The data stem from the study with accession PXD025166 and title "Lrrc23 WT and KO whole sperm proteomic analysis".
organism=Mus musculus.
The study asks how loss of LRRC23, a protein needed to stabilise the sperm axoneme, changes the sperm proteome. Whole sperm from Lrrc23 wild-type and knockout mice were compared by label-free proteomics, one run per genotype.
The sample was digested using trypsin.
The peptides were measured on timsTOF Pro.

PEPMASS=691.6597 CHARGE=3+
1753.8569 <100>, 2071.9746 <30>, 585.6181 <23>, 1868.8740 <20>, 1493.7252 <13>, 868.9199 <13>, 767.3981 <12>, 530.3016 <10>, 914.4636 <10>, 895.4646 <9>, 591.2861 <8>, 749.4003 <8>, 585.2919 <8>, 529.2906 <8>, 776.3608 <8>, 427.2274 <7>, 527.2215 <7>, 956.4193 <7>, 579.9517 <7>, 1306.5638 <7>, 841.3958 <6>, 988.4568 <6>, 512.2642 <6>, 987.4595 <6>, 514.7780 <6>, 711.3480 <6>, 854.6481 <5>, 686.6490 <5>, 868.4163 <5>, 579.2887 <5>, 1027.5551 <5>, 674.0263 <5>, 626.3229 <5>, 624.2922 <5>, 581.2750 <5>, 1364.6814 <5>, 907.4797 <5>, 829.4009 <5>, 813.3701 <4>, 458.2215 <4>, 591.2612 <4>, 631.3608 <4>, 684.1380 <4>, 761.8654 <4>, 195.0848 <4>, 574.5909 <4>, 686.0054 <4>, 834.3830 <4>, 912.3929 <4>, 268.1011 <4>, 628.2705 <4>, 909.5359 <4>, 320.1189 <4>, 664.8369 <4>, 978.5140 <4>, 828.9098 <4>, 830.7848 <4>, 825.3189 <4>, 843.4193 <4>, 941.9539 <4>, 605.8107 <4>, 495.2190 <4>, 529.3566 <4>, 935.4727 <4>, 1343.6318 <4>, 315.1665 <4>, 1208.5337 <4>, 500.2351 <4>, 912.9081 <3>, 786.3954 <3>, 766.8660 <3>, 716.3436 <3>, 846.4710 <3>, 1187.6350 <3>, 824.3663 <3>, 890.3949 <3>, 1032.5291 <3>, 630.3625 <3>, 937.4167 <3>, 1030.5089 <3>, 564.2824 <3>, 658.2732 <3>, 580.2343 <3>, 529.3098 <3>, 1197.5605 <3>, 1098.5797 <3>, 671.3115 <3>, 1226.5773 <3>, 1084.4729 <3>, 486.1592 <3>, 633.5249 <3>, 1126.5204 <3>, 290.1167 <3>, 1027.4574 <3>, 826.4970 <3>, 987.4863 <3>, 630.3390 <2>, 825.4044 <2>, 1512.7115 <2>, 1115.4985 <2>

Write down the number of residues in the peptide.
17 residues in total.

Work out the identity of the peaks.
529.2906 = y5, 630.3390 = y6 +T, 767.3981 = y7 +H, 914.4636 = y8 +F, 1027.5551 = y9 +L, 1098.5797 = y10 +A, 1364.6814 = y12 +HE, 1493.7252 = y13 +E, 828.9098 = y14(2+) +Y, 1753.8569 = y15 +P, 1868.8740 = y16 +D, 320.1189 = b2 +(cam)-FD, 580.2343 = b4 +PY, 1306.5638 = b10, 315.1665 = y3-H2O, 512.2642 = y5-NH3, 749.4003 = y7-H2O, 605.8107 = y11-NH3(2+), 868.4163 = y15-H2O(2+), 868.9199 = y15-NH3(2+), 527.2215 = internal-PYEH

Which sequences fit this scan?
- (cam)-FDPYEHEALFHTPVEGK - 0.85
- FD(cam)PYEHEALFHTPVEGK - 0.05

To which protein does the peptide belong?
GrpE protein homolog 1, mitochondrial (Grpel1, Q99LP6), residues 170 to 186.

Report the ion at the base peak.
Ion: y15. m/z: 1753.8569. Corresponds to the last 15 residues (PYEHEALFHTPVEGK), charge 1+.

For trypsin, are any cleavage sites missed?
No missed cleavages.

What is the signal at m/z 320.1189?
Ion b2 is the peak at m/z 320.1189: the first 2 residues (FD), charge 1+.